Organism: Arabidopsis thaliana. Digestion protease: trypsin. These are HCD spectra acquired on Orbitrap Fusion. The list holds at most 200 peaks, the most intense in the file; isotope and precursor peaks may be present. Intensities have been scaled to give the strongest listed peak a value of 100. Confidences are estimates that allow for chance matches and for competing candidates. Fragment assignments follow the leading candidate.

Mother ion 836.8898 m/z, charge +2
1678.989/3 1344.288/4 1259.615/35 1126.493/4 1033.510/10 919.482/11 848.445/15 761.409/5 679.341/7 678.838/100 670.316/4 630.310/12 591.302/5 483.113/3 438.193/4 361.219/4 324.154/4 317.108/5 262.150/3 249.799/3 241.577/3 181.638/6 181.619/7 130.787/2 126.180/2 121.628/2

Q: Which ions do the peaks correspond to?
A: 262.150 = y2 +SR, 361.219 = y3 +V, 591.302 = y5 +TE, 761.409 = y7 +AV, 848.445 = y8 +S, 919.482 = y9 +A, 1033.510 = y10 +N, 1259.615 = y12 +PE, 630.310 = y12 2+, 678.838 = y13 2+ +P, 317.108 = b3 +SDN, 670.316 = y13-NH3 2+, 324.154 = int. PPE, 438.193 = int. NPPE, 679.341 = y13 2+ M+1

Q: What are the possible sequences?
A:
1. SDNPPENASAVTEVSR (99%)